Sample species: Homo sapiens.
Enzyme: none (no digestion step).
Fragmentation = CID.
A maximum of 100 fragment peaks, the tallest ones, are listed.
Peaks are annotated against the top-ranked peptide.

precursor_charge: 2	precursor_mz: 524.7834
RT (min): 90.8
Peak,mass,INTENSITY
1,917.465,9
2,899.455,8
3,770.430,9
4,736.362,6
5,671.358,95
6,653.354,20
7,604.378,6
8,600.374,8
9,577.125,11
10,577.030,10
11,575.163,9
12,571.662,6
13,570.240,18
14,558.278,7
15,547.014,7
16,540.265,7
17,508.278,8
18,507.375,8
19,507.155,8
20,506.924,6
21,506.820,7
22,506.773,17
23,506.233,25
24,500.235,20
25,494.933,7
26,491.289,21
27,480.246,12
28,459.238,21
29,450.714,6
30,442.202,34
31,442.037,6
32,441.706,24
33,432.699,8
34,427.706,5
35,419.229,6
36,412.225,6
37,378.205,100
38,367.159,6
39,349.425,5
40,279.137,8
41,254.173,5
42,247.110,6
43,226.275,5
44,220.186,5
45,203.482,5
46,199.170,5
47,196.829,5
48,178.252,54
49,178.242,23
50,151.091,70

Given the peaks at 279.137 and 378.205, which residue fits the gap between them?
That is a gap of 99.068, so it matches valine (V) (residue mass 99.068).

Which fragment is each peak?
- y2+, 279.137
- y3+, 378.205
- y4+, 491.289
- b5-H2O+, 540.265
- b5+, 558.278
- y5+, 604.378
- b6-H2O+, 653.354
- b6+, 671.358
- b7+, 770.430
- b8-H2O+, 899.455
- b8+, 917.465

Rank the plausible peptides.
EEVSLIVM[+15.9949]L (prob. 0.99)

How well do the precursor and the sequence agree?
Calculation gives m/z 524.7834, hence an error of 0.0 ppm.

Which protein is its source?
Tyrosine-protein phosphatase non-receptor type 7 (PTPN7, P35236), residues 186 to 194.

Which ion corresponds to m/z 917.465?
Assignment for m/z 917.465: b8+, i.e. the first 8 residues (EEVSLIVM), charge 1+.